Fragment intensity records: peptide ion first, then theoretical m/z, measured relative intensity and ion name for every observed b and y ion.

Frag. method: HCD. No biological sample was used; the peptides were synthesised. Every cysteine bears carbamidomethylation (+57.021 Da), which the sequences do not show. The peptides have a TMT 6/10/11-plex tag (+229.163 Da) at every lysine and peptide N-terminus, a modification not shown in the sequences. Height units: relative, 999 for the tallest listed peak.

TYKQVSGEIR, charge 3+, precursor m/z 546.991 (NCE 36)
175.119/300 [y1]
288.203/749 [y2]
331.218/60 [b1]
426.273/70 [b3(2+)]
474.267/20 [y4]
490.302/150 [b4(2+)]
494.281/30 [b2]
539.837/130 [b5(2+)]
561.299/70 [y5]
573.346/50 [y8(2+)]
583.353/100 [b6(2+)]
611.863/170 [b7(2+)]
654.877/110 [y9(2+)]
660.367/40 [y6]
676.385/999 [b8(2+)]
732.927/150 [b9(2+)]
788.426/40 [y7]

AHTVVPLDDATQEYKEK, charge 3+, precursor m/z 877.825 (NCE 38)
270.161/87 [b3(2+)]
301.207/662 [b1]
319.695/50 [b4(2+)]
369.229/37 [b5(2+)]
376.276/437 [y1]
431.792/62 [y3(2+)]
438.266/524 [b2]
505.318/187 [y2]
513.323/237 [y4(2+)]
539.314/575 [b3]
577.845/75 [y5(2+)]
589.324/62 [b9(2+)]
638.382/887 [b4]
641.874/75 [y6(2+)]
692.398/112 [y7(2+)]
727.916/425 [y8(2+)]
737.451/999 [b5]
785.430/225 [y9(2+)]
842.943/62 [y10(2+)]
862.576/162 [y3]
948.012/612 [y12(2+)]
997.546/137 [y13(2+)]
1025.640/162 [y4]
1062.615/75 [b8]
1097.604/37 [y15(2+)]
1154.682/87 [y5]
1177.641/62 [b9]
1282.741/75 [y6]
1383.788/62 [y7]
1454.826/37 [y8]
1895.016/50 [y12]

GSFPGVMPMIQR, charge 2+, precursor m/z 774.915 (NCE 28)
175.119/70 [y1]
287.192/30 [b1]
303.178/20 [y2]
374.224/60 [b2]
514.773/10 [y9(2+)]
521.292/170 [b3]
644.355/40 [y5]
675.366/10 [b5]
774.435/999 [b6]
905.475/120 [b7]
931.485/30 [y8]
1028.538/190 [y9]
1133.568/40 [b9]
1175.606/30 [y10]
1246.653/30 [b10]
1262.638/20 [y11]
1374.711/30 [b11]

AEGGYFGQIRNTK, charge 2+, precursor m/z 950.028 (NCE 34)
301.207/549 [b1]
376.276/549 [y1]
430.250/809 [b2]
477.323/160 [y2]
487.271/150 [b3]
544.293/190 [b4]
591.366/330 [y3]
654.849/190 [b10(2+)]
707.356/340 [b5]
711.870/210 [b11(2+)]
735.407/999 [y11(2+)]
747.467/130 [y4]
799.928/160 [y12(2+)]
854.425/280 [b6]
911.446/140 [b7]
1039.505/150 [b8]
1045.632/210 [y7]
1152.589/150 [b9]
1192.700/180 [y8]
1469.806/290 [y11]

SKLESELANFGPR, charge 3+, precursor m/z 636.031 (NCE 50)
175.119/490 [y1]
272.172/240 [y2]
317.202/360 [b1]
329.193/260 [y3]
337.734/200 [b2(2+)]
394.276/160 [b3(2+)]
458.797/529 [b4(2+)]
476.262/240 [y4]
502.313/430 [b5(2+)]
566.834/999 [b6(2+)]
590.305/100 [y5]
623.376/150 [b7(2+)]
661.342/130 [y6]
674.460/70 [b2]
774.426/220 [y7]
787.544/40 [b3]
916.587/60 [b4]
990.500/120 [y9]
1003.619/30 [b5]
1119.543/70 [y10]
1132.661/70 [b6]
1232.627/50 [y11]

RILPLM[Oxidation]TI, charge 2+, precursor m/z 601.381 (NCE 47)
132.102/200 [y1]
233.150/220 [y2]
355.250/999 [b4(2+)]
386.271/470 [b1]
411.792/490 [b5(2+)]
485.309/30 [b6(2+)]
499.355/130 [b2]
612.439/210 [b3]
709.492/120 [b4]
822.576/230 [b5]